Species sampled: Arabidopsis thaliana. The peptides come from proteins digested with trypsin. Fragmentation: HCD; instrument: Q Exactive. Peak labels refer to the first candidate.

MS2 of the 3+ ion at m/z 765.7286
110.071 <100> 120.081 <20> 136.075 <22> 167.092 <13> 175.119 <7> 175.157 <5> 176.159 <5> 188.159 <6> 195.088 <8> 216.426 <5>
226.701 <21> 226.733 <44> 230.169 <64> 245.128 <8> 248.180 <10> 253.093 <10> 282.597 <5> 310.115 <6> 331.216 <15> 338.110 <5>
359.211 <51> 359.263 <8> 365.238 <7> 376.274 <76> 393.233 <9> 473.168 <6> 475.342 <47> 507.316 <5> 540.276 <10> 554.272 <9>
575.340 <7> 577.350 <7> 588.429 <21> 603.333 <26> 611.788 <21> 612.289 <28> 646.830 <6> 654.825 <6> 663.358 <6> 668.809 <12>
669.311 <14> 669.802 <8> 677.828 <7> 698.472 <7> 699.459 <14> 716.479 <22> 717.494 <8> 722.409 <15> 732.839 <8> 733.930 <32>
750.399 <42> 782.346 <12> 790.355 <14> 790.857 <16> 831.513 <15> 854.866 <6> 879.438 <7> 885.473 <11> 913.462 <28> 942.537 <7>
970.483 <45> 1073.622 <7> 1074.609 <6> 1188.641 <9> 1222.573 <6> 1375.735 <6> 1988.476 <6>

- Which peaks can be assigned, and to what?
  110.071  imm(H)
120.081  imm(F)
136.075  imm(Y)
167.092  int. GH-CO
195.088  int. GH
230.169  tag ion
245.128  int. PF
253.093  int. HD
310.115  int. GHD
331.216  a1
359.211  b1
376.274  y1
473.168  int. DNQD
475.342  y2
554.272  b7²⁺
575.340  a3
588.429  y3
603.333  b3
611.788  b8²⁺
612.289  b8²⁺ isotope
663.358  y9²⁺
668.809  b9²⁺
669.311  b9²⁺ isotope
669.802  b9²⁺ 2nd isotope
698.472  y4-H2O
699.459  y4-NH3
716.479  y4
717.494  y4 isotope
722.409  a4
732.839  b10²⁺
750.399  b4
790.355  b11²⁺
790.857  b11²⁺ isotope
831.513  y5
885.473  a5
913.462  b5
942.537  y6-NH3
970.483  b6
1073.622  y7
1074.609  y7 isotope
1188.641  y8
1222.573  b8

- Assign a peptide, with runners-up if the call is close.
  [TMT6plex]-EPFFYGHDNQDQLVK[TMT6plex] [99%]

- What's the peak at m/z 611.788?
  m/z 611.788 = b8²⁺; the first 8 residues (EPFFYGHD), charge 2+.

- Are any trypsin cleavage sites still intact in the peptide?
  Zero.